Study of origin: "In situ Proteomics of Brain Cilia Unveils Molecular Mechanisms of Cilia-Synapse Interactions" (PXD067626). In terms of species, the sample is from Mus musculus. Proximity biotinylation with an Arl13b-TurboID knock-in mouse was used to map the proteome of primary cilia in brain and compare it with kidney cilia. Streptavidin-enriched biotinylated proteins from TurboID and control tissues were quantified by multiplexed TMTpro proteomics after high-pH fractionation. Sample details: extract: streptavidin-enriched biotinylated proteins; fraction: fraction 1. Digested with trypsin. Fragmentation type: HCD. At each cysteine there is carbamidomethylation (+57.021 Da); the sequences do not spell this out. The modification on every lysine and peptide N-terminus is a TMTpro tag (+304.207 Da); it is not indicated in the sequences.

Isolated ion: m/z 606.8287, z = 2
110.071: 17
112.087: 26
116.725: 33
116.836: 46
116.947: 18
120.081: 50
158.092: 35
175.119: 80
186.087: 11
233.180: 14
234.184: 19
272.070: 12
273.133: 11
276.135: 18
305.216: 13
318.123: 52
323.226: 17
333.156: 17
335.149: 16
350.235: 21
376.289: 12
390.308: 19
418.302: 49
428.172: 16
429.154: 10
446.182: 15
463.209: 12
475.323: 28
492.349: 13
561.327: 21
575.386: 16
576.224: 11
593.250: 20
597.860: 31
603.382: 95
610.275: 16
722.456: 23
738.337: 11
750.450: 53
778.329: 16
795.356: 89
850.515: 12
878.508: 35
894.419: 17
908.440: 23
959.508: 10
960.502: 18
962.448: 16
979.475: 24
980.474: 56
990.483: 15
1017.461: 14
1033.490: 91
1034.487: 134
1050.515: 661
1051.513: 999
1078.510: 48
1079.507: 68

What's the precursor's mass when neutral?
1211.643 Da = 2 × (m/z − 1.00728).

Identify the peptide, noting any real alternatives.
LGQFQCR
Conf.: 0.99

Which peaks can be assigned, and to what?
y1 175.119
y2 335.149
y3 463.209
y4 610.275
y5 738.337
y6 795.356
b1 418.302
b2 475.323
b3 603.382
b4 750.450
b5 878.508
y1-NH3 158.092
y2-NH3 318.123
y3-NH3 446.182
y4-NH3 593.250
y6-NH3 778.329
a1 390.308
a3 575.386
a4 722.456
a5 850.515
int(GQF) 333.156
R-NH3 immonium 112.087
F immonium 120.081
tag ion 305.216